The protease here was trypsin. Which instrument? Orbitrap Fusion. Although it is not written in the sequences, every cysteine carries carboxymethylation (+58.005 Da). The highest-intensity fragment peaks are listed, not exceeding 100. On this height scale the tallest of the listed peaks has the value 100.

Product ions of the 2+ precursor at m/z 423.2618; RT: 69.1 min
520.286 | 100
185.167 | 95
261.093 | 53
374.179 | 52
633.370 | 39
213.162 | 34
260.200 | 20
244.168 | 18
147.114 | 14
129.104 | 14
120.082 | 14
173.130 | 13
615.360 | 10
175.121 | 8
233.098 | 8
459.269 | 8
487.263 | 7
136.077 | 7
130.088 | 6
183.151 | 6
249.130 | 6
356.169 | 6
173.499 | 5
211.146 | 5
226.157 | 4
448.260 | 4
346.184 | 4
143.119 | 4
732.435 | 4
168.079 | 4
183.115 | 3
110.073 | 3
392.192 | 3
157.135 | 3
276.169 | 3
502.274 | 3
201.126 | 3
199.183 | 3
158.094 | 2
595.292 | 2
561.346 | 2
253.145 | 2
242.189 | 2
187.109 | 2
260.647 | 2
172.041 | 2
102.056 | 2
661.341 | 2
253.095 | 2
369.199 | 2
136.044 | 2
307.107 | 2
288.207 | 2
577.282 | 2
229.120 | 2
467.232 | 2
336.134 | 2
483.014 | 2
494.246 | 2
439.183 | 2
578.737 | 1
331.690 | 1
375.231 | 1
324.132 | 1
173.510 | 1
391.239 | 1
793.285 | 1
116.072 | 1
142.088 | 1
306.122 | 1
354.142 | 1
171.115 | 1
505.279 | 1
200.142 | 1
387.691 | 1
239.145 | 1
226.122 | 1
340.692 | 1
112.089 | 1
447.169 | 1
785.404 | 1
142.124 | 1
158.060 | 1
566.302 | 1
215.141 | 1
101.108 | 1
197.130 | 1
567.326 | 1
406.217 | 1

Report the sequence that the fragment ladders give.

Neutral mass 844.509 Da (precursor m/z 423.2618, 2+).

Reading the y ions from the C-terminus, with water plus a proton (19.018) as the start:
y1 147.114: +128.096 = K
y2 260.200: +113.086 = L/I
y4 520.286: +260.086 = a gap, perhaps C(+58.01) + V, or E + M
y5 633.370: +113.084 = L/I
y6 732.435: +99.065 = V
The last y ion falls 113.08 short of MH+, which corresponds to L/I

That gives LVL<260.086>LK; these steps do not settle the rest. Read L as L or I.

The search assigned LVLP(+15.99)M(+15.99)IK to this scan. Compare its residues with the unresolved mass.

The gap of 260.086 is P(+15.99)M(+15.99), calculated 260.083.
The peptide's calculated mass is 844.509 Da.

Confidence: 90%
Fragment matches: 101.108 [K immonium] | 129.104 [y1-H2O] | 130.088 [y1-NH3] | 147.114 [y1] | 185.167 [a2] | 213.162 [b2] | 233.098 [P(+15.99)M(+15.99)-CO internal] | 242.189 [y2-H2O] | 260.200 [y2] | 260.647 [y4²⁺] | 261.093 [P(+15.99)M(+15.99) internal] | 374.179 [LP(+15.99)M(+15.99) internal] | 487.263 [LP(+15.99)M(+15.99)I internal] | 502.274 [y4-H2O] | 520.286 [y4] | 633.370 [y5] | 732.435 [y6]